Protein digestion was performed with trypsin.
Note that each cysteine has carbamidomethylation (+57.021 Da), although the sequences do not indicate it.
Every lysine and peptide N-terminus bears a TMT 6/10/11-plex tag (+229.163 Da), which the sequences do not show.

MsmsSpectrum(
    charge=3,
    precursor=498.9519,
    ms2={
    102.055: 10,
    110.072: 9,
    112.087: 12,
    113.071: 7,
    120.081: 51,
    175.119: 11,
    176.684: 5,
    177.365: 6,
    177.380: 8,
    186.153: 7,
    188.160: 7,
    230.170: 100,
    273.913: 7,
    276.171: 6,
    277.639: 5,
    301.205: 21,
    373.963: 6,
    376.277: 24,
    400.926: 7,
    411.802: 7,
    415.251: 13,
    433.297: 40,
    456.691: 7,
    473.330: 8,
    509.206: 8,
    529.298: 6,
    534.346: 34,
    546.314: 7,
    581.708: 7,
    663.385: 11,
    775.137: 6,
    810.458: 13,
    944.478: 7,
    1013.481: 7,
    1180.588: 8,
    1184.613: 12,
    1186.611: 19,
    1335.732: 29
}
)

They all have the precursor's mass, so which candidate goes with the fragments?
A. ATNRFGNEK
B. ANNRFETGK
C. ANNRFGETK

Candidate B.

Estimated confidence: firm
Peak assignments:
ion	m/z
y1	376.277
y2	433.297
y3	534.346
y4	663.385
y5	810.458
b1	301.205
b2	415.251
b3	529.298
b6-17	944.478
Imm-E	102.055
Imm-R-17	112.087
Imm-F	120.081
cleaved tag	230.170